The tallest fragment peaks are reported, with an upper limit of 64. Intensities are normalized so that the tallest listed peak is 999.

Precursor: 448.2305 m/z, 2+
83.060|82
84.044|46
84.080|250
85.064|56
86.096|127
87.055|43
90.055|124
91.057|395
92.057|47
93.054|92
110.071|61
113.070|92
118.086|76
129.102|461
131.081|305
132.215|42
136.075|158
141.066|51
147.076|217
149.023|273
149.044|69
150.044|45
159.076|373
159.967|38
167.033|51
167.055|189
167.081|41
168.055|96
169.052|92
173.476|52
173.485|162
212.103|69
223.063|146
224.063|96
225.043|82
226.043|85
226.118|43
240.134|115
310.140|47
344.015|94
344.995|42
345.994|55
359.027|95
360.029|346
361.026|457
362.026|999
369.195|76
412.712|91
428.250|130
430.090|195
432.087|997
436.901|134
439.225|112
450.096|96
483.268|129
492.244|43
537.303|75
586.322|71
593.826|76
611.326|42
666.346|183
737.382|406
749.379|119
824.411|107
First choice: ASAEKVYGA, confident, 99%
Modified residues: none
Theoretical neutral mass: 894.4447 Da
Mass error: +2.0 ppm
Matched intensity: 30%
Protein match: C-myc promoter-binding protein (DENND4A, Q7Z401)
Residues: 263-271
Protein's organism: Homo sapiens
Neutral mass: 894.446 Da
Residues the ladder does not order: K5-V6
Ion assignments: 90.055 = y1; 147.076 = y2; 310.140 = y3; 537.303 = y5; 666.346 = y6; 737.382 = y7; 369.195 = y7++; 824.411 = y8; 412.712 = y8++; 159.076 = b2; 586.322 = b6; 749.379 = b7; 141.066 = b2-H2O; 212.103 = b3-H2O; 131.081 = a2; 439.225 = p-H2O++; 428.250 = int. AEKV; 84.044 = immonium E-H2O; 84.080 = immonium K-NH3; 136.075 = immonium Y

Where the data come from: The origin of the sample is Homo sapiens. Recorded for this sample: run type: fraction series; strain: SK-N-MC expressing HLA-A*02:01; material: cells; health: Ewing sarcoma; treatment: interferon gamma; dose: 100 IU/mL; time: 24 h; extract: HLA class I peptides (bb7.2 immunoprecipitation); fraction: 9. Proteolytic digestion was not part of the sample preparation. Instrument = Orbitrap Fusion; fragmentation = HCD.